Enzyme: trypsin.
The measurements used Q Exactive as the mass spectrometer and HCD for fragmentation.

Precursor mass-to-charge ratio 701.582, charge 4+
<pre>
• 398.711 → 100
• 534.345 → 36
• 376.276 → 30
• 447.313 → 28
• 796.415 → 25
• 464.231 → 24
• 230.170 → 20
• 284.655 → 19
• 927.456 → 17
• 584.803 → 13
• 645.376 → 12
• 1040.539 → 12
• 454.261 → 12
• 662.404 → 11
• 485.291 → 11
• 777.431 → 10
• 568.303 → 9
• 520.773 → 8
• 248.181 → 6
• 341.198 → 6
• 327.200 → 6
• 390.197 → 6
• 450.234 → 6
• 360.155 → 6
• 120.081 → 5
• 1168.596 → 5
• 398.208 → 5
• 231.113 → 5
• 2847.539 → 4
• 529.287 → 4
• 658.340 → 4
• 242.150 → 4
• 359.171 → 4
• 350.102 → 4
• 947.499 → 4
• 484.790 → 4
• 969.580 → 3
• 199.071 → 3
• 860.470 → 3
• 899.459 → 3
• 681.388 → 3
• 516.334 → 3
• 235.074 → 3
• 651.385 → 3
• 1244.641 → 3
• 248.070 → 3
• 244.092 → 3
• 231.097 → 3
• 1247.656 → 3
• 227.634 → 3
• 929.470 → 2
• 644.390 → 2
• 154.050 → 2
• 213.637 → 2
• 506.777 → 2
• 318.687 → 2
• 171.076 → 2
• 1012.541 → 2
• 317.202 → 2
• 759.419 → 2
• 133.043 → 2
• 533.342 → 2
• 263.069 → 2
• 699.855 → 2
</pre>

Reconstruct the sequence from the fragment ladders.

The neutral mass is 2802.299 Da for the 4+ precursor at m/z 701.582.

y series | from C-terminus | start H2O + H+ (19.018):
y1 376.276: +357.258 = K(+229.16)
y2 447.313: +71.037 = A
y3 534.345: +87.032 = S
y4 662.404: +128.059 = Q
y5 777.431: +115.027 = D
Difference between MH+ and the last y ion: 2025.88 = a stretch of undetermined residues

From the N-terminus, the b series, with one proton (1.007) as its origin:
b1 317.202: +316.195 = S with the terminal +229.16
b2 454.261: +137.059 = H
b3 568.303: +114.042 = N
b4 681.388: +113.085 = L/I
b5 796.415: +115.027 = D
b6 927.456: +131.041 = M
b7 1040.539: +113.083 = L/I
b8 1168.596: +128.057 = Q

Joining the ladders at b 1168.596 and y 777.431: 858.29 = a stretch of undetermined residues

These singly charged ions give only part of the sequence: [TMT6plex]-SHNLDMLQ{858.29}DQSAK[TMT6plex]. Read L as L or I.

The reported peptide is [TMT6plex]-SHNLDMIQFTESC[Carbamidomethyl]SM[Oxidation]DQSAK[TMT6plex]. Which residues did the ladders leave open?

- FTESC[Carbamidomethyl]SM[Oxidation]: calculated 858.289, observed 858.29
The whole peptide comes to 2802.303 Da, against 2802.299 measured.

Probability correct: 99%
Annotated peaks: 120.08 = imm F | 133.04 = imm C(cam) | 227.63 = b2(2+) | 230.17 = intact tag | 231.10 = internal TE | 235.07 = internal SM[Oxidation] | 242.15 = internal IQ | 244.09 = internal DQ | 248.07 = internal SC[Carbamidomethyl] | 263.07 = internal M[Oxidation]D | 284.66 = b3(2+) | 317.20 = b1 | 341.20 = b4(2+) | 350.10 = internal SM[Oxidation]D | 376.28 = y1 | 390.20 = b5-NH3(2+) | 398.71 = b5(2+) | 447.31 = y2 | 454.26 = b2 | 464.23 = b6(2+) | 516.33 = y3-H2O | 520.77 = b7(2+) | 534.35 = y3 | 568.30 = b3 | 584.80 = b8(2+) | 644.39 = y4-H2O | 645.38 = y4-NH3 | 658.34 = b9(2+) | 662.40 = y4 | 681.39 = b4 | 699.86 = b10-H2O(2+) | 759.42 = y5-H2O | 777.43 = y5 | 796.42 = b5 | 860.47 = y6-CH4SO | 899.46 = a6 | 927.46 = b6 | 947.50 = y7-CH4SO | 1012.54 = a7 | 1040.54 = b7 | 1168.60 = b8